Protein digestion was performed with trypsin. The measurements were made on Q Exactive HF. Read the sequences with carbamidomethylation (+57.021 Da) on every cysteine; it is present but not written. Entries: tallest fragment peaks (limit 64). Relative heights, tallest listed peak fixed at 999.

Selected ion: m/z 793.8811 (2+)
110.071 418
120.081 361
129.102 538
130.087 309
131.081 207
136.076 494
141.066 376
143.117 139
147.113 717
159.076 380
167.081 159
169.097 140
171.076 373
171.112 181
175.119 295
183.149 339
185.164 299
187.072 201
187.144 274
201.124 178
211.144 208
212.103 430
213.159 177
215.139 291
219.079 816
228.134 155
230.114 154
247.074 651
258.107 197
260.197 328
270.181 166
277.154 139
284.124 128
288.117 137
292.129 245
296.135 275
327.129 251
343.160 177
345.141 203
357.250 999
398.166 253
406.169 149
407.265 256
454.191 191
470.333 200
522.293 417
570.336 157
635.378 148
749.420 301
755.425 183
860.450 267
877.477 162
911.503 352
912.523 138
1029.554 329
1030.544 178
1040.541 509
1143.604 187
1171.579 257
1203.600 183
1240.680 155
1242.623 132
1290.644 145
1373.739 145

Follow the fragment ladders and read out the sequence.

Precursor neutral mass is 1585.748 Da (m/z 793.8811, charge state 2+).

Reading from the C-terminal end, the y series starts at water plus a proton (19.018):
y1 147.113: +128.095 = K
y2 260.197: +113.084 = L/I
y3 407.265: +147.068 = F
y4 522.293: +115.028 = D
y5 635.378: +113.085 = L/I
y6 749.420: +114.042 = N
y7 877.477: +128.057 = Q
y8 1040.541: +163.064 = Y
y9 1171.579: +131.038 = M
y10 1242.623: +71.044 = A
Going from the last y ion to the whole peptide (MH+): 344.13 = a gap, left open

With a proton (1.007) as the starting point, the b ladder from the N-terminus reads:
b2 159.076: +158.069 = a gap consistent with A + S, or G + T
b3 230.114: +71.038 = A
b4 345.141: +115.027 = D

Together the steps give [158.069]ADAMYQNLDFLK, with each open stretch written as its mass. Each L may be isoleucine.

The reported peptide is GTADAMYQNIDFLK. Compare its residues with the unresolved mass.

158.069 = GT (calculated 158.069)
The whole peptide comes to 1585.745 Da, against 1585.748 measured.

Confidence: 99%
Interpreted peaks: 147.113 = y1 | 129.102 = y1-H2O | 1040.541 = y8 | 136.076 = imm. Y | 212.103 = b3-H2O | 522.293 = y4 | 159.076 = b2 | 141.066 = b2-H2O | 120.081 = imm. F | 260.197 = y2 | 130.087 = y1-NH3 | 749.420 = y6 | 860.450 = y7-NH3 | 1171.579 = y9 | 407.265 = y3 | 398.166 = b5-H2O | 327.129 = b4-H2O | 131.081 = a2 | 345.141 = b4 | 258.107 = internal-ADA | 343.160 = internal-NID | 877.477 = y7 | 230.114 = b3 | 406.169 = internal-YQN | 635.378 = y5 | 288.117 = internal-TAD | 1242.623 = y10